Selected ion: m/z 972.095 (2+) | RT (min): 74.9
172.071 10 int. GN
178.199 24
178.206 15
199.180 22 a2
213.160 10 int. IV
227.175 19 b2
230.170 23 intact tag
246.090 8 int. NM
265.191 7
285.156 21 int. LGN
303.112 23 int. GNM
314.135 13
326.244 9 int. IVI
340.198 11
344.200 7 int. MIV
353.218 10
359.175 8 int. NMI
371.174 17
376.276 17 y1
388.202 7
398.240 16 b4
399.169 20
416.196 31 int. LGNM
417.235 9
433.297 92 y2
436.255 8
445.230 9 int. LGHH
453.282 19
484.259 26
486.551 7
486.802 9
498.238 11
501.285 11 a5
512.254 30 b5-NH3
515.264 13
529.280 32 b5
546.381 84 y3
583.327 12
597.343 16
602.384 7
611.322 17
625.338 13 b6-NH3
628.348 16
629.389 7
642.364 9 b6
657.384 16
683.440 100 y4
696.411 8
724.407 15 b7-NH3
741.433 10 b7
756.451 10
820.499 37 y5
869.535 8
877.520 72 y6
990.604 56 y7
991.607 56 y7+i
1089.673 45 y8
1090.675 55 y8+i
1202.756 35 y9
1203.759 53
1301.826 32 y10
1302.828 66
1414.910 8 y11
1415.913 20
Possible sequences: {"LLGNMIVIVLGHHLGK[TMT6plex]": "99%"}
Mods: a TMT 6/10/11-plex tag on K16 | Chemical formula: C87[13C]4H156N23[15N]O20S | Monoisotopic mass: 1942.1753 Da | Share of listed intensity explained: 68% | Precursor neutral mass: 1942.175 Da

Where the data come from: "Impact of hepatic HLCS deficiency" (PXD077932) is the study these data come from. Organism: Mus musculus. Sample conditions: run type: fraction series; material: liver; genotype: Hlcs floxed; time: 24 h fasted; tmt mix: eGFP-injected control and iCre-injected Hlcs liver knockout; fraction: 23. The sample was digested using trypsin. Mass spectrometer Orbitrap Fusion Lumos, fragmentation HCD.